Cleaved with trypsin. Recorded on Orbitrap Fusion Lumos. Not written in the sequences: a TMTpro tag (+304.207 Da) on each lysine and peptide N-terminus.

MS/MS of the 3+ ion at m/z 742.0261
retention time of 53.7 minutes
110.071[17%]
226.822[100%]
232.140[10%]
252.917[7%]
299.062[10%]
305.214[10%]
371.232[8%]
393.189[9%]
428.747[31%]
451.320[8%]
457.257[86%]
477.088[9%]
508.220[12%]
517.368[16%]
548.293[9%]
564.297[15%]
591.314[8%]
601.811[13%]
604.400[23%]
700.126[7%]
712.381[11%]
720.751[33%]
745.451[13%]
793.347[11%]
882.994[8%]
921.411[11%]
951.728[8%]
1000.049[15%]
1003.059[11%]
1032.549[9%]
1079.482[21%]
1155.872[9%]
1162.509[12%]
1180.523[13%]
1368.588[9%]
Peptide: LVSHDGMTGTQAVDDMSR - 0.99
Modifications: only the fixed ones
Formula: C84[13C]7H151N25[15N]2O33S2
Protein: NADH-quinone oxidoreductase subunit B (nuoB, Q6MIR4)
Position in protein: 9-26
Protein's organism: Bdellovibrio bacteriovorus
Measured neutral mass: 2223.056 Da
Peak labels: imm. H = 110.071, tag ion = 305.214, b4++ = 371.232, y3 = 393.189, b5++ = 428.747, b6++ = 457.257, y4 = 508.220, b2 = 517.368, b8-H2O++ = 564.297, b9++ = 601.811, b3 = 604.400, y7 = 793.347, y8 = 921.411, y10 = 1079.482, y11-H2O = 1162.509, y11 = 1180.523, y13 = 1368.588